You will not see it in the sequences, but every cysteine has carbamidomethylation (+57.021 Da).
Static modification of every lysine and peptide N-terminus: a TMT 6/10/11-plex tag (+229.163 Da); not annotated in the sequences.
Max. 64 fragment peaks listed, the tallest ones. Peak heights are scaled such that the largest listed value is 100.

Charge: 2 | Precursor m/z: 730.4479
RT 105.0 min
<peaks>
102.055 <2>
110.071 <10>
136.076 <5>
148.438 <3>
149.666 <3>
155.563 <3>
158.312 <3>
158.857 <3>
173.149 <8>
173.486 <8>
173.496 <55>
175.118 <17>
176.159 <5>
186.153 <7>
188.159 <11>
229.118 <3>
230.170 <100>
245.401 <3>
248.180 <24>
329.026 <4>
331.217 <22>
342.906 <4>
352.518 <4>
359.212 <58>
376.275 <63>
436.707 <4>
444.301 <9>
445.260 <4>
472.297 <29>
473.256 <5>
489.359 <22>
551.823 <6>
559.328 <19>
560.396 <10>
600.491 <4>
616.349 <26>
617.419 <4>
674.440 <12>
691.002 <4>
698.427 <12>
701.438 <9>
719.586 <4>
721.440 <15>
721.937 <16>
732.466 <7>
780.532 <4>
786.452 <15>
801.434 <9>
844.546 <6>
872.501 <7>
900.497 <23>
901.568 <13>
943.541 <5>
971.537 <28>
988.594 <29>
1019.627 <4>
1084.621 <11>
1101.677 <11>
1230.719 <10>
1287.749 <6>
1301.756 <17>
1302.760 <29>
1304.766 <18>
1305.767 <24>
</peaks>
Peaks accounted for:
y1 376.28
y2 489.36
y3 560.40
y4 674.44
y6 844.55
y7 901.57
y8 988.59
y9 1101.68
b1 359.21
b2 472.30
b3 559.33
b4 616.35
b6 786.45
b7 900.50
b8 971.54
b9 1084.62
a1 331.22
a2 444.30
a7 872.50
a8 943.54
p-H2O 2+ 721.44
p-NH3 2+ 721.94
Imm-E 102.06
intact tag 230.17
Potential peptides:
1. ELSGLGNALK (prob. 0.99)
Formula: C59[13C]8H116N14[15N]2O19; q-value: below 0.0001; Source protein: Very long-chain specific acyl-CoA dehydrogenase, mitochondrial (ACADVL, A0A0B8RTA8); Location: 480-489; Protein's organism: Sus scrofa

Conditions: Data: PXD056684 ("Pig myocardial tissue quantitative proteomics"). Sampled organism(s): Sus scrofa domesticus. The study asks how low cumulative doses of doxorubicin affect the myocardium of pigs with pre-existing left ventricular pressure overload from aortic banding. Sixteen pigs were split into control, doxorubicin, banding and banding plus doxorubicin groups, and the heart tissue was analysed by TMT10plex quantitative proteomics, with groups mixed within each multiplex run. Experimental condition: strain: Large White; material: myocardial tissue. Digest: trypsin. Run on Orbitrap Fusion, fragmented with HCD.